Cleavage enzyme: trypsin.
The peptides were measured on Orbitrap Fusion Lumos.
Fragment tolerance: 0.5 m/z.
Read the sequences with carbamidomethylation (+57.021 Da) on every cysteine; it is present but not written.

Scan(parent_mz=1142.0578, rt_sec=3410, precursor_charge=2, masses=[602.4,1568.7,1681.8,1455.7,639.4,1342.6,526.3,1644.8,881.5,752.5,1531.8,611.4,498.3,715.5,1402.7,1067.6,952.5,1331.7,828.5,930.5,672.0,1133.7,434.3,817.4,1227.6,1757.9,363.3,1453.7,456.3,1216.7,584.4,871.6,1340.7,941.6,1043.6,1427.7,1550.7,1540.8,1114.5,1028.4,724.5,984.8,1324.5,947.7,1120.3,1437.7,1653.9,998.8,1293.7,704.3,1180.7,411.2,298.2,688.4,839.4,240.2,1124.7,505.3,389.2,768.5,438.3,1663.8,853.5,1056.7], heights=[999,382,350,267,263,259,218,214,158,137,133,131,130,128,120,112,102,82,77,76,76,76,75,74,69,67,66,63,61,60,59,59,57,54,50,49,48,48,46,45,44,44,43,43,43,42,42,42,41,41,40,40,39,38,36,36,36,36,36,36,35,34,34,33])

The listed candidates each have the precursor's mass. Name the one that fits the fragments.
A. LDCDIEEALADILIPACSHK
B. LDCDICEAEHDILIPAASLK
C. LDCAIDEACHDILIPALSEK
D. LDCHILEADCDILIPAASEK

(D)

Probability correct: 0.99
Interpreted peaks:
ion	m/z
y3 +SEK	363.3
y4 +A	434.3
y5 +A	505.3
y6 +P	602.4
y7 +I	715.5
y8 +L	828.5
y9 +I	941.6
y10 +D	1056.7
y11 +C	1216.7
y12 +D	1331.7
y13 +A	1402.7
y14 +E	1531.8
y15 +L	1644.8
y16 +I	1757.9
b3 +LDC	389.2
b4 +H	526.3
b5 +I	639.4
b6 +L	752.5
b7 +E	881.5
b8 +A	952.5
b9 +D	1067.6
b10 +C	1227.6
b11 +D	1342.6
b12 +I	1455.7
b13 +L	1568.7
b14 +I	1681.8
y6-H2O	584.4
b11-H2O	1324.5
b12-H2O	1437.7
b13-H2O	1550.7
b14-H2O	1663.8
a4	498.3
a5	611.4
a6	724.5
a7	853.5
a12	1427.7
a13	1540.8
a14	1653.9